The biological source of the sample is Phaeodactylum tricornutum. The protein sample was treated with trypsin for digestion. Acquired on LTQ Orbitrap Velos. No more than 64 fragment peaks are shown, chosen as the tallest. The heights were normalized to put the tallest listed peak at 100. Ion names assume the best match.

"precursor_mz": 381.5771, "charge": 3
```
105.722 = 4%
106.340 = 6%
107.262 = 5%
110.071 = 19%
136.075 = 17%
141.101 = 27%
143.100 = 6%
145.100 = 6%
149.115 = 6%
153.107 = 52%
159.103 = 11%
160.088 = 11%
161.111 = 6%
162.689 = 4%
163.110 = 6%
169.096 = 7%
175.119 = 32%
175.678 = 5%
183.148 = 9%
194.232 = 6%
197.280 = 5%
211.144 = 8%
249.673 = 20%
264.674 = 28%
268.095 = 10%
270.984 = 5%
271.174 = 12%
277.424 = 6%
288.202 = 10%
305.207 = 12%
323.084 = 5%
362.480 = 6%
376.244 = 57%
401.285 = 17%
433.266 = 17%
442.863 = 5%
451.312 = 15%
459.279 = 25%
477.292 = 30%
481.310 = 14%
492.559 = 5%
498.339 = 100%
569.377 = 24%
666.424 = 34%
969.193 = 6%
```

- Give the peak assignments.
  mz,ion
175.119,y1
288.202,y2
401.285,y3
498.339,y4
249.673,y4²⁺
569.377,y5
666.424,y6
376.244,b1
477.292,b2
271.174,y2-NH3
481.310,y4-NH3
459.279,b2-H2O
141.101,int(PA-CO)
169.096,int(PA)
183.148,int(PL-CO)
211.144,int(PL)

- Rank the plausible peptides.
  1. [iTRAQ8plex]-ATPAPLIR - 0.99

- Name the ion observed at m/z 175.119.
  The peak at m/z 175.119 belongs to y1, i.e. the last residue (R), charge 1+.

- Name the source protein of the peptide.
  Phosphofructokinase domain-containing protein (PTTT1_LOCUS18277, A0A8J9S3Q8), residues 106 to 113.

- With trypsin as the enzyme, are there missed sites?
  There are none.